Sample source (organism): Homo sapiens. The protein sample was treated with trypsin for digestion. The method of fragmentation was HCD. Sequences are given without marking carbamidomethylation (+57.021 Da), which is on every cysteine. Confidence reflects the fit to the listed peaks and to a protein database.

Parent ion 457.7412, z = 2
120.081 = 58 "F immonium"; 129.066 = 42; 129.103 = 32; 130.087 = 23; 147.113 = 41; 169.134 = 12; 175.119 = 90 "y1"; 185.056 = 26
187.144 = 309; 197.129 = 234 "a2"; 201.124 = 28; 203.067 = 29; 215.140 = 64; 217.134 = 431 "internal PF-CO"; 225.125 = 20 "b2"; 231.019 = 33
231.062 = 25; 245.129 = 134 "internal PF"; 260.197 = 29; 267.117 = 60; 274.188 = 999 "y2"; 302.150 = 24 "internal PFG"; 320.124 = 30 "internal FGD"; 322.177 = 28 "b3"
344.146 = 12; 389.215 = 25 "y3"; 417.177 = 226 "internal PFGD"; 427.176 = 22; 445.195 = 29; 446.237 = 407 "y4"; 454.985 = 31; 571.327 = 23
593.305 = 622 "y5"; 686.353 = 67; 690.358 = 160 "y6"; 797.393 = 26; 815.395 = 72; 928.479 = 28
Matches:
* (-17.03)-QIPFGDVR, secure, 99%
Modifications: cyclisation to pyroglutamate on the N-terminus
Bonds covered: 6 of 7
Protein's organism: Homo sapiens
Observed mass: 913.468 Da